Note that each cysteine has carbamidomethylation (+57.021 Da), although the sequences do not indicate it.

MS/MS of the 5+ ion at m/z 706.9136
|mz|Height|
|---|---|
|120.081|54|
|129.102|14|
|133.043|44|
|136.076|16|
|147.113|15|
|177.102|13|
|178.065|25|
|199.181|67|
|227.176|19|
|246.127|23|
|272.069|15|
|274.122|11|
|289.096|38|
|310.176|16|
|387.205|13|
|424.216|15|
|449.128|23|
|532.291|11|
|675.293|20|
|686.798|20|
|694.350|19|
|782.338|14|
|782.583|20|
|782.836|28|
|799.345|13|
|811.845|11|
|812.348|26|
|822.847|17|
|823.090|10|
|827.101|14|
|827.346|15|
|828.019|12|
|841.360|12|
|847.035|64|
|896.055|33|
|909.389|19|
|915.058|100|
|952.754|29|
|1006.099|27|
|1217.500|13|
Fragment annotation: 120.081 imm. F; 129.102 y1-H2O; 133.043 imm. C(cam); 136.076 imm. Y; 147.113 y1; 199.181 a2; 227.176 b2; 246.127 int. LC-CO; 274.122 int. LC; 289.096 int. CQ; 310.176 y2; 387.205 b3; 424.216 y3; 449.128 int. CQC; 675.293 b5; 694.350 y6; 828.019 y20^3; 847.035 y21^3; 896.055 y22^3; 915.058 y23^3; 952.754 y24^3; 1006.099 y25^3
Peptide: LLCQCLGFGSGHFRCDSSRWCHDNGVNYK (prob. 0.90)
Elemental formula: C149H220N48O45S4
Monoisotopic mass: 3529.5285 Da
Precursor mass error: +0.9 ppm
Share of listed intensity explained: 69%
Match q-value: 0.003
Protein's organism: Homo sapiens
Observed mass: 3529.532 Da

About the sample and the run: In terms of species, the sample is from Homo sapiens. The study compares the secreted proteome of human bone marrow mesenchymal stromal cells with that of leukocyte- and platelet-rich fibrin, an established growth-factor therapy, in the context of wound healing and regeneration. Conditioned media from three donors per group were analysed by label-free quantitative proteomics, with an additional pooled sample per group. Sample details: material: L-PRF conditioned medium; extract: conditioned medium, 3 kDa ultrafiltration. Protease used: trypsin. Tandem mass spectra were obtained on LTQ Orbitrap Elite by means of HCD fragmentation.